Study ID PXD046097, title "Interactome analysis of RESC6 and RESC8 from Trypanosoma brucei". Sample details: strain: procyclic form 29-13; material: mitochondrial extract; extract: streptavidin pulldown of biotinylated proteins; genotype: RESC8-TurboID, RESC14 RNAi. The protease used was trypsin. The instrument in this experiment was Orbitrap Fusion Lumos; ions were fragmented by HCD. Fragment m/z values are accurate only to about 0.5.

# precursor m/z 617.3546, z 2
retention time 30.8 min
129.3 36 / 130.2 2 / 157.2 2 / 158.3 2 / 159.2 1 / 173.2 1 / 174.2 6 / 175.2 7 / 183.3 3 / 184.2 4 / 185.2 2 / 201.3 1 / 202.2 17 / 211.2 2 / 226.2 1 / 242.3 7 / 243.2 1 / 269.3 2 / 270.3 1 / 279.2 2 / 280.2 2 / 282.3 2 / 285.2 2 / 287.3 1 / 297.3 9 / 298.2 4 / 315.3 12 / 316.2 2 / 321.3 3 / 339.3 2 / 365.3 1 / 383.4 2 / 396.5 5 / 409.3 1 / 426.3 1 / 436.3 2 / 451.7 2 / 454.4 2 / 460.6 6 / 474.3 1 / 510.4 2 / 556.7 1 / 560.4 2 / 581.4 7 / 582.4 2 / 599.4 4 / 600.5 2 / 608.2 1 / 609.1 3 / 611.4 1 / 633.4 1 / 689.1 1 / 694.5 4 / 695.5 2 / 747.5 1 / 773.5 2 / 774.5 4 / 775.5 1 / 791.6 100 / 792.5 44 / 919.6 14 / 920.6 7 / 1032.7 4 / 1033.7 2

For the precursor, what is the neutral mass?
First m/z − 1.00728, then × 2: 1232.695 Da.

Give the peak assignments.
175.2 is y1; 510.4 is y4; 581.4 is y5; 694.5 is y6; 791.6 is y7; 396.5 is y7++; 919.6 is y8; 460.6 is y8++; 1032.7 is y9; 202.2 is b2; 315.3 is b3; 157.2 is y1-H2O; 321.3 is y2-NH3; 773.5 is y7-H2O; 774.5 is y7-NH3; 184.2 is b2-H2O; 297.3 is b3-H2O; 174.2 is a2; 582.4 is y5 iso1; 695.5 is y6 iso1; 775.5 is y7-NH3 iso1; 792.5 is y7 iso1; 920.6 is y8 iso1; 1033.7 is y9 iso1

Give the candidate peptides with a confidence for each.
NSLKPIATAYR
Confidence: high

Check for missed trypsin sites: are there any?
It has none.

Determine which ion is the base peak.
Peak m/z 791.6 -> y7: the last 7 residues (PIATAYR), charge 1+.